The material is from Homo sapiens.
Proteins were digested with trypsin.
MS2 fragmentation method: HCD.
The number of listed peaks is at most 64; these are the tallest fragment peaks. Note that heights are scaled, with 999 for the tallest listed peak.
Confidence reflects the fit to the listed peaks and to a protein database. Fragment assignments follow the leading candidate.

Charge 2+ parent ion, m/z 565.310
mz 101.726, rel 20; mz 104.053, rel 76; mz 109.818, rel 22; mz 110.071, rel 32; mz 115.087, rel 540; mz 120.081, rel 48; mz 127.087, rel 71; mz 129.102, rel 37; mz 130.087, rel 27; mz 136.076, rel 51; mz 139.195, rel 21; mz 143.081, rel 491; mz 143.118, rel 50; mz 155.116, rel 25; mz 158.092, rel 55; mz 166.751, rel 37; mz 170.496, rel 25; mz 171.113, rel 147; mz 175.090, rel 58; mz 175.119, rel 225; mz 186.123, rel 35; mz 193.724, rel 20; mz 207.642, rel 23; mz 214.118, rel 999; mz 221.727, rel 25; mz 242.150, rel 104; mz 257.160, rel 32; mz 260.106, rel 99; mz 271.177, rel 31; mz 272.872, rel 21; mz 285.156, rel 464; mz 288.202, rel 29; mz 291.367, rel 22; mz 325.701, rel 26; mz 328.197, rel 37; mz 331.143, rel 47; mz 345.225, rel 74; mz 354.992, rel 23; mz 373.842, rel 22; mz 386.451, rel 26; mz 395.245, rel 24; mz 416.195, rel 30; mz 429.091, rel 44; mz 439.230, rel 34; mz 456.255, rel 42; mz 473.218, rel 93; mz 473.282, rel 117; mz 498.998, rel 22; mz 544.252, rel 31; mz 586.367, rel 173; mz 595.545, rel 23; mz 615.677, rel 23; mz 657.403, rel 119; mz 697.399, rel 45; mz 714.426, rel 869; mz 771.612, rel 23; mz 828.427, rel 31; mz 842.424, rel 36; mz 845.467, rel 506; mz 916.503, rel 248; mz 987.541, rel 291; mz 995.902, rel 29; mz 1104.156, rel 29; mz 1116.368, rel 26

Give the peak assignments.
175.12 is y_1, 288.20 is y_2, 345.23 is y_3, 473.28 is y_4, 586.37 is y_5, 657.40 is y_6, 714.43 is y_7, 845.47 is y_8, 916.50 is y_9, 987.54 is y_10, 143.08 is b_1, 214.12 is b_2, 285.16 is b_3, 416.20 is b_4, 473.22 is b_5, 544.25 is b_6, 842.42 is b_9, 158.09 is y_1-17, 271.18 is y_2-17, 328.20 is y_3-17, 456.26 is y_4-17, 697.40 is y_7-17, 115.09 is a_1, 186.12 is a_2, 257.16 is a_3, 143.12 is int. GL-28, 171.11 is int. GL, 242.15 is int. LQ, 260.11 is int. AMG, 331.14 is int. AAMG, 104.05 is immonium M

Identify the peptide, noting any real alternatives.
[+43.0058]-VAAMGALQGLR (confident)

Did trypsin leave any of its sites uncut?
Zero.